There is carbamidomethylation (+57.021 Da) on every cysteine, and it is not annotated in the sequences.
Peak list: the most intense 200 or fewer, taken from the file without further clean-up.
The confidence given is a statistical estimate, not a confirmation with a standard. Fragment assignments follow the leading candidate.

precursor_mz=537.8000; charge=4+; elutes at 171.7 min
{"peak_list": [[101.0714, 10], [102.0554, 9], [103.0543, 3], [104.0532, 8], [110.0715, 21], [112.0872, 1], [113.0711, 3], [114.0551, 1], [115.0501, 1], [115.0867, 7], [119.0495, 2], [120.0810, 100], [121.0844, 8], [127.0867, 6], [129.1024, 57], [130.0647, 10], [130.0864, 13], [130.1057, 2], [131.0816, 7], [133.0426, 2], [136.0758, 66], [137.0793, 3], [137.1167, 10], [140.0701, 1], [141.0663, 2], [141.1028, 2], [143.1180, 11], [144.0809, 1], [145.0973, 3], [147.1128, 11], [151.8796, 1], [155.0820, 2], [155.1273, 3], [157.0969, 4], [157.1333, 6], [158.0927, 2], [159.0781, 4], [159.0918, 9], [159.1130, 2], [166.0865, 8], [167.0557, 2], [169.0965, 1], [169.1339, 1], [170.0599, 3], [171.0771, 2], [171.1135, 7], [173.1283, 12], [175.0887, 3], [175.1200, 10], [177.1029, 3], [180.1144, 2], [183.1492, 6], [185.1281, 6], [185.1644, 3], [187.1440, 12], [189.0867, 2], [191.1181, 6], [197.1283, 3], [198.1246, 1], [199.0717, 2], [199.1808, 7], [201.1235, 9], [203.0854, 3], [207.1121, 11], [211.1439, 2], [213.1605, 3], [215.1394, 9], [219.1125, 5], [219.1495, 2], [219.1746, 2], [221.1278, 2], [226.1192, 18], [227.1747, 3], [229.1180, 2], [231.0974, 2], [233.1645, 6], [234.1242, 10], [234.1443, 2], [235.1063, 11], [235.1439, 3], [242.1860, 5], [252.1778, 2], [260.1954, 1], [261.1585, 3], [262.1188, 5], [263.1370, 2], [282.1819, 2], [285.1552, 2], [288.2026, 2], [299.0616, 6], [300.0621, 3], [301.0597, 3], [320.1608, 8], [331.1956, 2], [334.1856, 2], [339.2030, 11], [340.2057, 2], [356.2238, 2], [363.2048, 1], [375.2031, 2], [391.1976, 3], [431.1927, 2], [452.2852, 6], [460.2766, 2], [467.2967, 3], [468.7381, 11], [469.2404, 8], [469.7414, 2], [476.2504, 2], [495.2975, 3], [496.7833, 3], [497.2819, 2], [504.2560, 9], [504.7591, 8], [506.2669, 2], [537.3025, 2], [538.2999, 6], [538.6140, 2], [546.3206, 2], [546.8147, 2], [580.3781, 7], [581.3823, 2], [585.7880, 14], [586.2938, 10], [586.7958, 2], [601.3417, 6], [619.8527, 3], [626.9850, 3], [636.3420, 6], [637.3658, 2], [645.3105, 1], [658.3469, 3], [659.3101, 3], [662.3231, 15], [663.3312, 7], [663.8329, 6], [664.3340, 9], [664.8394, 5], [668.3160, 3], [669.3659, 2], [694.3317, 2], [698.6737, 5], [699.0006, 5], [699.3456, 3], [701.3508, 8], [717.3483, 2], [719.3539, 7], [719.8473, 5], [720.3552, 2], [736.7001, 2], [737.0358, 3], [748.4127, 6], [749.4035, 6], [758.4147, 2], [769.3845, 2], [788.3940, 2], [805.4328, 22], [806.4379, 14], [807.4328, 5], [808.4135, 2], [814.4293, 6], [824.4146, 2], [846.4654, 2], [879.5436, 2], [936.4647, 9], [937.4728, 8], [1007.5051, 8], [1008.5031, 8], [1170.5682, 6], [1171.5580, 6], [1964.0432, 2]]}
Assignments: 147.1128 y1 +K | 234.1443 y2 +S | 331.1956 y3 +P | 601.3417 y5 +NR | 748.4127 y6 +F | 805.4328 y7 +G | 936.4647 y8 +M | 468.7381 y8++ | 1007.5051 y9 +A | 504.2560 y9++ | 1170.5682 y10 +Y | 585.7880 y10++ | 242.1860 b2 +LK | 467.2967 b4 +PQ | 580.3781 b5 +L | 129.1024 y1-H2O | 130.0864 y1-NH3 | 157.0969 y3-H2O++ | 235.1439 y4-H2O++ | 788.3940 y7-NH3 | 719.3539 y13-NH3++ | 282.1819 b5-NH3++ | 285.1552 internal-QGV | 320.1608 internal-GVY | 339.2030 internal-PQL | 391.1976 internal-GVYA | 452.2852 internal-PQLL | 637.3658 internal-PQLLQG | 101.0714 immonium Q | 104.0532 immonium M | 112.0872 immonium R-NH3 | 120.0810 immonium F | 136.0758 immonium Y | 121.0844 immonium F 13C | 130.1057 y1-H2O 13C | 137.0793 immonium Y 13C | 340.2057 internal-PQL 13C | 469.2404 y8++ 13C | 469.7414 y8++ 13C2 | 504.7591 y9++ 13C | 581.3823 b5 13C | 586.2938 y10++ 13C | 586.7958 y10++ 13C2 | 806.4379 y7 13C | 937.4728 y8 13C | 1008.5031 y9 13C
Putative peptide: LKPQLLQGVYAMGFNRPSK with an M+1 precursor (favoured) / LKPQLLQ[+0.9840]GVYAMGFNRPSK (outside chance)
Observed mass: 2147.171 Da (M+1 peak)

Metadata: Sample: Homo sapiens. Conditions of this sample: material: formalin-fixed paraffin-embedded tumor tissue; clinical group: diffuse large B-cell lymphoma; mixed: patient tumor and super-SILAC cell line standard; extract: tryptic peptides, strong anion exchange fractionation. The protease here was trypsin. Fragmentation technique: HCD.